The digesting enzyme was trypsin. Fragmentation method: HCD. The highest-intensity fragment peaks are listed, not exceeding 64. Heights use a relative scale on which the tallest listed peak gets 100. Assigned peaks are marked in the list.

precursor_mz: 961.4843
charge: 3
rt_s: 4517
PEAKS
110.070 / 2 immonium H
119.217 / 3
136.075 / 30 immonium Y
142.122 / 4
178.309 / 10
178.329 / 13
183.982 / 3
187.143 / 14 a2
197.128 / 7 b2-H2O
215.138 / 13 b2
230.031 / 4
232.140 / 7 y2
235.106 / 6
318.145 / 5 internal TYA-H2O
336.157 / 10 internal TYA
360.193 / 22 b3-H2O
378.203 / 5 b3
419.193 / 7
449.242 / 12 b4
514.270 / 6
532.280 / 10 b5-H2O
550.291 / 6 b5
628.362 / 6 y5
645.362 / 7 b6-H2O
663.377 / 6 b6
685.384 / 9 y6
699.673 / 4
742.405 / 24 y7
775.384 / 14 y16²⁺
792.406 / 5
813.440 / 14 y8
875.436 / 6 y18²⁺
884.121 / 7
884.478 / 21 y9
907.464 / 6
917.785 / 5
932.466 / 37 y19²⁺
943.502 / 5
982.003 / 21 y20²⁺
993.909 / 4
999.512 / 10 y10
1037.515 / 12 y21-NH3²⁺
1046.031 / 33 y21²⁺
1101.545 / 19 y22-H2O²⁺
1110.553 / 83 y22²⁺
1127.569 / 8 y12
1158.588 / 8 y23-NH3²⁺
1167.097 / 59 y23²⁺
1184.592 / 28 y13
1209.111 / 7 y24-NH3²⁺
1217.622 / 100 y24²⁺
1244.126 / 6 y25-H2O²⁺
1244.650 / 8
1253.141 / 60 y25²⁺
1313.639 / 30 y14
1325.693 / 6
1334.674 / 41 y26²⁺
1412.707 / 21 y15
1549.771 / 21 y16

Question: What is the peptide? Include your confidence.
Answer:
  LTYATLEQVNSLHVEGGADAAGGPLWGR (near certain)

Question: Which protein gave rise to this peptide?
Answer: Uncharacterized protein (FGENESH: predicted gene_5.106, A0A0K3CDS1, Rhodotorula toruloides), residues 1189 to 1216; number of other genes with the same peptide: 3.

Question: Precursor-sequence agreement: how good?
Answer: m/z calculated: 961.4859. Resulting error: -1.7 ppm.

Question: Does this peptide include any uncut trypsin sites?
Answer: It has none.

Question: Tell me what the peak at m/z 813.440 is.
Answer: m/z 813.440 is identified as y8, representing the last 8 residues (AGGPLWGR), charge 1+.